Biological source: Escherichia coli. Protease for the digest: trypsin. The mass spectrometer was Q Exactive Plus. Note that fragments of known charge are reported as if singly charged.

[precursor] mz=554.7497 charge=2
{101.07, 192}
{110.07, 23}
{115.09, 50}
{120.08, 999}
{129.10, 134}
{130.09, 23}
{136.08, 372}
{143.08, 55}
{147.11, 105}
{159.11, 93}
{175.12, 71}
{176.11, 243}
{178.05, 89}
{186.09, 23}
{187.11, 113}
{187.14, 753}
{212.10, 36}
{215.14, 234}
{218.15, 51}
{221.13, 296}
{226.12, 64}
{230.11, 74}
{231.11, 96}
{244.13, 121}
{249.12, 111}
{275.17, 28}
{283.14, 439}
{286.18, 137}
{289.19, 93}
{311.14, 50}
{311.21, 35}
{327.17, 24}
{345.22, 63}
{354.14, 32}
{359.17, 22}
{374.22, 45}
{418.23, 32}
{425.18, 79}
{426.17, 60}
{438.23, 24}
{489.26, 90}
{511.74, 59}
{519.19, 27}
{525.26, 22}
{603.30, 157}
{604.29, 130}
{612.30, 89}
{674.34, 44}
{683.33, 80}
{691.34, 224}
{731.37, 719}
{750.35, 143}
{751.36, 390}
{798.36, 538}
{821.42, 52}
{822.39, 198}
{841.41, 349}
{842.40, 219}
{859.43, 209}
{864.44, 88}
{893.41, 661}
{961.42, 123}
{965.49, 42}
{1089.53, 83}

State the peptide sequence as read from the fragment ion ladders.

Precursor neutral mass is 1107.485 Da (m/z 554.7497, charge state 2+).

Series: y; read from: C-terminus; start: water plus a proton (19.018):
y1 147.11: +128.09 = K
y(n) 275.17: +128.06 = a gap, perhaps Q, or A + G
y(n) 438.23: +163.06 = Y
y(n) 525.26: +87.03 = S
y(n) 612.30: +87.04 = S
y(n) 683.33: +71.03 = A
y(n) 798.36: +115.03 = D
y(n) 961.42: +163.06 = Y
Taking the last y ion from MH+ leaves 147.07 = F

b series | from N-terminus | start H+ (1.007):
b2 311.14: +310.13 = a gap, perhaps F + Y
b3 426.17: +115.03 = D

Putting the steps together: FYDASSY<128.06>K. This is not a full sequence.

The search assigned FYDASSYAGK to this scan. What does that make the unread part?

128.06 Da is AG, whose residues add up to 128.059.
Whole peptide: calculated 1107.487 Da, measured 1107.485.

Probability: 99%
Explained peaks: 120.08 immonium F; 798.36 y8+; 283.14 a2+; 136.08 immonium Y; 129.10 y1-H2O+; 961.42 y9+; 187.11 y2-NH3+; 147.11 y1+; 612.30 y6+; 683.33 y7+; 426.17 b3+; 311.14 b2+; 275.17 y3+; 438.23 y4+; 130.09 y1-NH3+; 525.26 y5+